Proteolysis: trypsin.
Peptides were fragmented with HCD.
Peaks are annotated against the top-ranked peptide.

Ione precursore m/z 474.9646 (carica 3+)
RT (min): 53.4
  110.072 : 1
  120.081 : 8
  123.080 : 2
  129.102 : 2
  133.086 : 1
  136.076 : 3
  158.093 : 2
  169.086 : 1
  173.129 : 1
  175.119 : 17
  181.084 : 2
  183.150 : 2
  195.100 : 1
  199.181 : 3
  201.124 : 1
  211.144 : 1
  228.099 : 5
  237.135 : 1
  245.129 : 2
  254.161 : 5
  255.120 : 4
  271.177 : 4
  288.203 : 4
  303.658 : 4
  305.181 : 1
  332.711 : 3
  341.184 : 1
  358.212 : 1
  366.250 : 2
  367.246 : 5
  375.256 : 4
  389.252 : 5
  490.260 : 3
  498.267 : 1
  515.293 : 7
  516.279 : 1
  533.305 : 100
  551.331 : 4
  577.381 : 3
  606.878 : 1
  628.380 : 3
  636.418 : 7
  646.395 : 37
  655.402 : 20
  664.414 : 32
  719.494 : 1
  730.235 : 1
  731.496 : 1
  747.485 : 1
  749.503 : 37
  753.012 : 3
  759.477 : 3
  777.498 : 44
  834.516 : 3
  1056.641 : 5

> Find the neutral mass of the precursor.
1421.872 Da, calculated as (m/z − 1.00728) × 3.

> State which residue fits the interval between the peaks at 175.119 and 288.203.
The gap comes to 113.084. The residue that fits is leucine or isoleucine (L/I), residue mass 113.084.

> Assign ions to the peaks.
175.119 is y(1) +R, 288.203 is y(2) +L, 389.252 is y(3) +T, 533.305 is y(5) +GS, 646.395 is y(6) +I, 759.477 is y(7) +L, 1056.641 is y(10) +PLS, 606.878 is y(11)^2+ +R, 655.402 is y(12)^2+ +P, 211.144 is b(2) +IP, 367.246 is b(3) +R, 577.381 is b(5) +PL, 664.414 is b(6) +S, 332.711 is b(6)^2+, 777.498 is b(7) +L, 158.093 is y(1)-NH3, 271.177 is y(2)-NH3, 515.293 is y(5)-H2O, 516.279 is y(5)-NH3, 628.380 is y(6)-H2O, 183.150 is a(2), 636.418 is a(6), 749.503 is a(7), 173.129 is internal LS-CO, 201.124 is internal LS, 254.161 is internal PR, 551.331 is internal PRPLS

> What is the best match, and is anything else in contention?
IPRPLSLIGSTLR
Chance of being right: 0.99

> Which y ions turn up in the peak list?
y1, y2, y3, y5, y6, y7, y10, y11 and y12.